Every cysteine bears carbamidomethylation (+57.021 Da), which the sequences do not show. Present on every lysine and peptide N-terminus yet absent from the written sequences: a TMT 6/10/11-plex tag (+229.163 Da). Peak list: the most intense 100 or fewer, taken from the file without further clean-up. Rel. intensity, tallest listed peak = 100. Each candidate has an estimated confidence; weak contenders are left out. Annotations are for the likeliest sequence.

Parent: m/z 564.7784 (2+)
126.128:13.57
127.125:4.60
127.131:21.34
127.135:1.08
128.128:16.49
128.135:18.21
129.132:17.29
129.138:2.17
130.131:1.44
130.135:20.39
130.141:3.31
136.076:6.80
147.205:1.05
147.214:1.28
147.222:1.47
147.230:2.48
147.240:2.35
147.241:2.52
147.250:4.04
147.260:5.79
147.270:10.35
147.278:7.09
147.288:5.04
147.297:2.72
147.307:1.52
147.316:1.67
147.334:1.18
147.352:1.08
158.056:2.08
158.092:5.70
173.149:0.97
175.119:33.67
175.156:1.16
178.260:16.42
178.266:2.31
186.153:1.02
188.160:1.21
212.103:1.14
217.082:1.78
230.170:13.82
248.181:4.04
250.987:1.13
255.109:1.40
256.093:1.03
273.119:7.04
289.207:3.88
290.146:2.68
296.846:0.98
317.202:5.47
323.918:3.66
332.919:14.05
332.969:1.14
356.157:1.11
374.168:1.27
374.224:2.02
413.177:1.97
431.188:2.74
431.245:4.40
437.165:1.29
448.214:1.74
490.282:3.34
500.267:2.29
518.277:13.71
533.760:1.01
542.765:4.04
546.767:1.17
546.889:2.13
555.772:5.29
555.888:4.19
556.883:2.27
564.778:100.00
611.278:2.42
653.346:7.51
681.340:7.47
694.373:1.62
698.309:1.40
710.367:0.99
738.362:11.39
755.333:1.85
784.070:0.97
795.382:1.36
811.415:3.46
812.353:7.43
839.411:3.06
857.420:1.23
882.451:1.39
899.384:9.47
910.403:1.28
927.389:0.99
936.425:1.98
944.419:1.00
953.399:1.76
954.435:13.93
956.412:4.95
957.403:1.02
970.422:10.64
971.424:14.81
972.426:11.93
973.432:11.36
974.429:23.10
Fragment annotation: 126.128 [reporter ion], 127.125 [reporter ion], 127.131 [reporter ion], 127.135 [reporter ion], 128.128 [reporter ion], 128.135 [reporter ion], 129.132 [reporter ion], 129.138 [reporter ion], 130.131 [reporter ion], 130.135 [reporter ion], 130.141 [reporter ion], 136.076 [immonium Y], 158.092 [y1-NH3], 175.119 [y1], 230.170 [intact tag], 273.119 [y2-NH3], 289.207 [a1], 290.146 [y2], 317.202 [b1], 374.168 [y3-NH3], 374.224 [b2], 431.188 [y4-NH3], 431.245 [b3], 437.165 [int. YGTD], 448.214 [y4], 490.282 [a4], 500.267 [b4-H2O], 518.277 [b4], 555.772 [p-H2O++], 564.778 [p++], 611.278 [y5], 653.346 [a5], 681.340 [b5], 698.309 [y6], 710.367 [a6], 738.362 [b6], 755.333 [y7], 811.415 [a7], 812.353 [y8], 839.411 [b7], 936.425 [b8-H2O], 954.435 [b8]
Best hit: SGGSYGTDR (99%)
PTMs: only the fixed ones | Molecular formula: C43[13C]4H74N13[15N]O18 | Calculated monoisotopic mass: 1127.5410 Da | Precursor error: +1.1 ppm | Intensity explained: 64% | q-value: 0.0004 | Neutral mass: 1127.542 Da

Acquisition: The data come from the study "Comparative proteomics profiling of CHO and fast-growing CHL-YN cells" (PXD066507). Taxonomy: Cricetulus griseus. The study compares the proteomes of antibody-producing Chinese hamster lung (CHL-YN) cells, antibody-producing CHO-K1 cells and Chinese hamster lung tissue. The aim is to find which features of the fast-growing CHL-YN host come from the tissue and which are unique to the cell line. Biological triplicates of each group were TMT10plex-labelled, pooled and fractionated into 24 fractions, so each run holds all groups. Conditions of this sample: tmt channels: CHO-K1-IgG cells, CHL-YN-IgG cells, lung tissue (triplicates); fraction: 23. The proteins were cleaved with trypsin. Mass spectrometer: Orbitrap Fusion Lumos. Fragmentation method: HCD.